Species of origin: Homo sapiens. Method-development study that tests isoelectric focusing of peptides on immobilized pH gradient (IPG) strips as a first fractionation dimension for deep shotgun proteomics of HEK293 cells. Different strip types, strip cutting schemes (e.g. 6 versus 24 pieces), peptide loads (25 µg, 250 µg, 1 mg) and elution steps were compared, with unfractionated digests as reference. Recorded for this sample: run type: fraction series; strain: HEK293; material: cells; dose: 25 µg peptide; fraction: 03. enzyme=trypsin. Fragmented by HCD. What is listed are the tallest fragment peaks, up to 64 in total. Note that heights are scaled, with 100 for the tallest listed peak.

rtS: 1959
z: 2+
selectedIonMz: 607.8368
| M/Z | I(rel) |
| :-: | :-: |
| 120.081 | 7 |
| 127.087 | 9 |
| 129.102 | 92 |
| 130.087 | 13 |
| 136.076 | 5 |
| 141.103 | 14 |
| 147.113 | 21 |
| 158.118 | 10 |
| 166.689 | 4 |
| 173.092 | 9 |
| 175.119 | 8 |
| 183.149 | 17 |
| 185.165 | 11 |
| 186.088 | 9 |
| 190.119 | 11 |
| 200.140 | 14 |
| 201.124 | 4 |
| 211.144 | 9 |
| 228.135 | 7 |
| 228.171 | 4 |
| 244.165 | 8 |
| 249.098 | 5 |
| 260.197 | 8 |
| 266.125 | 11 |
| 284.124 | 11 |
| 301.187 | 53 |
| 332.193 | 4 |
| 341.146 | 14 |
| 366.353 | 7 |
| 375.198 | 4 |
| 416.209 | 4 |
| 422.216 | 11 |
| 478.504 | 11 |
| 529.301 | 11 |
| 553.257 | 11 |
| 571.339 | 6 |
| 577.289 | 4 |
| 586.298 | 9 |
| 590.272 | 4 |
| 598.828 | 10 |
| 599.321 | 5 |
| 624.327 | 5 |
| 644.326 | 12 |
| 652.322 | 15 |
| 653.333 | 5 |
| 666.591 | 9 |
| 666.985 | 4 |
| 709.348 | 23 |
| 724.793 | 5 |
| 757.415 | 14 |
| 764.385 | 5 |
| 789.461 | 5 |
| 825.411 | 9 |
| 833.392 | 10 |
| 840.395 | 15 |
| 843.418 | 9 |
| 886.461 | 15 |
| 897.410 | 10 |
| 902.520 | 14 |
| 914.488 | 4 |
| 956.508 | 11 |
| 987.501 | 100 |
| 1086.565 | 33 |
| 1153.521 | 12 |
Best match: KVTQ(+0.98)LDLDGPK (99%)
Elemental formula: C53H91N13O19 | Precursor error: +3.0 ppm | Cleavages seen: 10 of 10 | Species: Homo sapiens | Order not shown by the fragments: none
Identified fragments:
  987.501 y9
  129.102 y1-H2O
  301.187 y3
  1086.565 y10
  147.113 y1
  886.461 y8
  757.415 y7
  130.087 y1-NH3
  644.326 y6
  529.301 y5
  598.828 precursor-H2O++
  211.144 b2-NH3
  244.165 y2
  571.339 b5
  599.321 precursor-NH3++
  914.488 b8
  228.171 b2
  416.209 y4